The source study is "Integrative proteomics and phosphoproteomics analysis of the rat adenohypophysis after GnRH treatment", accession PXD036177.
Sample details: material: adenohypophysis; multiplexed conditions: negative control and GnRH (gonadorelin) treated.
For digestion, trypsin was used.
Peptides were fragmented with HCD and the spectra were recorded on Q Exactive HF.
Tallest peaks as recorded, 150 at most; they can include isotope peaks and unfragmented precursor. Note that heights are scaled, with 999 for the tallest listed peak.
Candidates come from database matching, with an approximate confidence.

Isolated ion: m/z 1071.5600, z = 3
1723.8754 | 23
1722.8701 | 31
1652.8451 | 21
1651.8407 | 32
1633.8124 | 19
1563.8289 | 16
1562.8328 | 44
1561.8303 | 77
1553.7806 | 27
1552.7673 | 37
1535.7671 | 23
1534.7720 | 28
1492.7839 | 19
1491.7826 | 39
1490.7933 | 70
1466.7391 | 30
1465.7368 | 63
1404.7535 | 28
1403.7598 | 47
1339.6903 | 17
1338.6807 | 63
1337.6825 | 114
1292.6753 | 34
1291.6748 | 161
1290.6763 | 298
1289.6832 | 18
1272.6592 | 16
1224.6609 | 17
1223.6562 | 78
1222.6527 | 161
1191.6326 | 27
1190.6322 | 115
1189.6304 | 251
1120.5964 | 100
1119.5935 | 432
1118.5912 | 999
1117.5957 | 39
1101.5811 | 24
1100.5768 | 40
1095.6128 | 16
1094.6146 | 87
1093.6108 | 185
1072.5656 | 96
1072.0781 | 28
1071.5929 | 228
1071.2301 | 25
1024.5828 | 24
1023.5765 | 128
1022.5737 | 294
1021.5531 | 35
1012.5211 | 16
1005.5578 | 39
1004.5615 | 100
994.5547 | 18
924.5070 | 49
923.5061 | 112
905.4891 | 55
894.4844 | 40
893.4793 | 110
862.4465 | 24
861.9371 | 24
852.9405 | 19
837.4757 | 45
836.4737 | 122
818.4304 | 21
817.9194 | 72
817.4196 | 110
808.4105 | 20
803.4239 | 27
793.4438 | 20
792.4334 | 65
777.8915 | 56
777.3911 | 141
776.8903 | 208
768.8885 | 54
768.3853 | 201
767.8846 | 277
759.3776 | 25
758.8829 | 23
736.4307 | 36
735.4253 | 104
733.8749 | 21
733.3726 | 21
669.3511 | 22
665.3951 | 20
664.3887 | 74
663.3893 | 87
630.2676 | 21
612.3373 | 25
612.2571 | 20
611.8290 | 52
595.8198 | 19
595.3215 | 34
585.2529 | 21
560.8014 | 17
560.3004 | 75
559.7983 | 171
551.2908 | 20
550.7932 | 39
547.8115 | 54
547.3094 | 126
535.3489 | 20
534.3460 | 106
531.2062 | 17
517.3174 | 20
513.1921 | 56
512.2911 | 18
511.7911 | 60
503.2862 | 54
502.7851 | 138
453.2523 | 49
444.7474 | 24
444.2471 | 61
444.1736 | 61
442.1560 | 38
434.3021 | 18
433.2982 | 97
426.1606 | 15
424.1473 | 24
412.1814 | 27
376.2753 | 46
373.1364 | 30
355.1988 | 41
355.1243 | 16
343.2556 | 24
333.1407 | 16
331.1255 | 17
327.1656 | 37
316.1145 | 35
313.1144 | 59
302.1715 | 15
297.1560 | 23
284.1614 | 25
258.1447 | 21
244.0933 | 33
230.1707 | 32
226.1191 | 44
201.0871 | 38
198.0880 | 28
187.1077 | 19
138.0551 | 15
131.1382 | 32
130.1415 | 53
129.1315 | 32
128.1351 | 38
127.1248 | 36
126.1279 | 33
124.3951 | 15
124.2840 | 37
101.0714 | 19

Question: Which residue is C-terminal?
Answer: Lysine [K].

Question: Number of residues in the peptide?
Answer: Length: 27 residues.

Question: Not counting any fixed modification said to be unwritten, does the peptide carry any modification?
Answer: Yes, report a TMT 6/10/11-plex tag on the N-terminus and a TMT 6/10/11-plex tag on K27.

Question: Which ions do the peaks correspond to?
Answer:
376.2753  y1 +K(tmt)
433.2982  y2 +G
534.3460  y3 +T
663.3893  y4 +E
792.4334  y5 +E
893.4793  y6 +T
1118.5912  y8 +PQ
559.7983  y8++
1189.6304  y9 +A
595.3215  y9++
1290.6763  y10 +T
1403.7598  y11 +L
1490.7933  y12 +S
1561.8303  y13 +A
343.2556  b1 +(tmt)-L
517.3174  b3 +SS
735.4253  b5 +FA
836.4737  b6 +T
923.5061  b7 +S
1022.5737  b8 +V
1093.6108  b9 +A
1222.6527  b10 +E
1337.6825  b11 +D
1465.7368  b12 +Q
1552.7673  b13 +S
1651.8407  b14 +V
1722.8701  b15 +A
1100.5768  y8-H2O
550.7932  y8-H2O++
1272.6592  y10-H2O
905.4891  b7-H2O
1004.5615  b8-H2O
1534.7720  b13-H2O
187.1077  internal SV
201.0871  internal AE
226.1191  internal PQ
244.0933  internal DQ
258.1447  internal SVA
284.1614  internal SLT-H2O
297.1560  internal APQ
302.1715  internal SLT
313.1144  internal DQS-H2O
316.1145  internal AED
327.1656  internal PQT
331.1255  internal DQS
355.1243  internal EDQ-H2O
373.1364  internal EDQ
444.1736  internal AEDQ
585.2529  internal PQTEE
101.0714  immonium Q
230.1707  whole tag
126.1279  reporter
127.1248  reporter
128.1351  reporter
129.1315  reporter
130.1415  reporter
131.1382  reporter
434.3021  y2 isotope
535.3489  y3 isotope
551.2908  y8-H2O++ isotope
560.3004  y8++ isotope
560.8014  y8++ 2nd isotope
595.8198  y9++ isotope
664.3887  y4 isotope
665.3951  y4 2nd isotope
736.4307  b5 isotope
793.4438  y5 isotope
837.4757  b6 isotope
894.4844  y6 isotope
924.5070  b7 isotope
1005.5578  b8-H2O isotope
1023.5765  b8 isotope
1024.5828  b8 2nd isotope
1094.6146  b9 isotope
1095.6128  b9 2nd isotope
1101.5811  y8-H2O isotope
1119.5935  y8 isotope
1120.5964  y8 2nd isotope
1190.6322  y9 isotope
1191.6326  y9 2nd isotope
1223.6562  b10 isotope
1224.6609  b10 2nd isotope
1291.6748  y10 isotope
1292.6753  y10 2nd isotope
1338.6807  b11 isotope
1339.6903  b11 2nd isotope
1404.7535  y11 isotope
1466.7391  b12 isotope
1535.7671  b13-H2O isotope
1553.7806  b13 isotope
1562.8328  y13 isotope
1563.8289  y13 2nd isotope
1652.8451  b14 isotope
1723.8754  b15 isotope

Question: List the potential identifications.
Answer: (tmt)-LSSFATSVAEDQSVASLTAPQTEETGK(tmt)
Probability correct: 0.99